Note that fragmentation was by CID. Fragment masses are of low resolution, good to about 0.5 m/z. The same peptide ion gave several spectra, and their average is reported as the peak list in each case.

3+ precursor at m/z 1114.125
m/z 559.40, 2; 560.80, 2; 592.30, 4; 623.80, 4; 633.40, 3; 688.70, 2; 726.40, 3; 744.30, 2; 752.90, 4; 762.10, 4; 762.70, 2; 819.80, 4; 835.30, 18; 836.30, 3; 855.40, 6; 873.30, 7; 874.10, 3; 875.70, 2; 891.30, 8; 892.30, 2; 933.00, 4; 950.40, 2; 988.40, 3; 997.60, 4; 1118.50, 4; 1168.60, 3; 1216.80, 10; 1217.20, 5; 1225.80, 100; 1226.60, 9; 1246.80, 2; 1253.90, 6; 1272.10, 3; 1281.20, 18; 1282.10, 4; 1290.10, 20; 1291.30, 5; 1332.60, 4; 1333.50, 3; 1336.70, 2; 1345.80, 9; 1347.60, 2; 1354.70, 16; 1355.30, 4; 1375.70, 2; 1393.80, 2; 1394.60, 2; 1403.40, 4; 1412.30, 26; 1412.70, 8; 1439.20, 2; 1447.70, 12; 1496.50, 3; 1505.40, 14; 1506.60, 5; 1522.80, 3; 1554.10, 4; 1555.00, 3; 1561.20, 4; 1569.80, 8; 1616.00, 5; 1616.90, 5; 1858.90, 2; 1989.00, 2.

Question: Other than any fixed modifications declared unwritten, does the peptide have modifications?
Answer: No.

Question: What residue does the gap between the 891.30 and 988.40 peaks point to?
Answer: The spacing of 97.10 matches proline (P), whose residue mass is 97.05.

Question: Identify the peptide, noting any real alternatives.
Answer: TTEDADEEPETEENLDEFKPADGADNEDSK
Match confidence: 0.99

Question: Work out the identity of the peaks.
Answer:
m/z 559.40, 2 [?]; 560.80, 2 [?]; 592.30, 4 [y5]; 623.80, 4 [y12++]; 633.40, 3 [b6]; 688.70, 2 [?]; 726.40, 3 [?]; 744.30, 2 [b7-H2O]; 752.90, 4 [?]; 762.10, 4 [?]; 762.70, 2 [?]; 819.80, 4 [?]; 835.30, 18 [y8]; 836.30, 3 [y8 iso1]; 855.40, 6 [?]; 873.30, 7 [b8-H2O]; 874.10, 3 [?]; 875.70, 2 [?]; 891.30, 8 [b8]; 892.30, 2 [b8 iso1]; 933.00, 4 [y17++]; 950.40, 2 [y9]; 988.40, 3 [b9]; 997.60, 4 [y18++]; 1118.50, 4 [y11]; 1168.60, 3 [?]; 1216.80, 10 [y22-H2O++]; 1217.20, 5 [?]; 1225.80, 100 [y22++]; 1226.60, 9 [?]; 1246.80, 2 [?]; 1253.90, 6 [?]; 1272.10, 3 [?]; 1281.20, 18 [y23-H2O++]; 1282.10, 4 [?]; 1290.10, 20 [y23++]; 1291.30, 5 [?]; 1332.60, 4 [?]; 1333.50, 3 [?]; 1336.70, 2 [?]; 1345.80, 9 [y24-H2O++]; 1347.60, 2 [b12]; 1354.70, 16 [y24++]; 1355.30, 4 [?]; 1375.70, 2 [?]; 1393.80, 2 [?]; 1394.60, 2 [?]; 1403.40, 4 [?]; 1412.30, 26 [y25++]; 1412.70, 8 [?]; 1439.20, 2 [?]; 1447.70, 12 [y26++]; 1496.50, 3 [?]; 1505.40, 14 [y27++]; 1506.60, 5 [?]; 1522.80, 3 [y14]; 1554.10, 4 [b28++]; 1555.00, 3 [?]; 1561.20, 4 [?]; 1569.80, 8 [y28++]; 1616.00, 5 [?]; 1616.90, 5 [?]; 1858.90, 2 [?]; 1989.00, 2 [?].

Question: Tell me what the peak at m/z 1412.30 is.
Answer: You are looking at y25++ at m/z 1412.30, which corresponds to the last 25 residues (DEEPETEENLDEFKPADGADNEDSK), charge 2+.

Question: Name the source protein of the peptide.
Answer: Pescadillo homolog (ppp1, O60164), residues 310 to 339.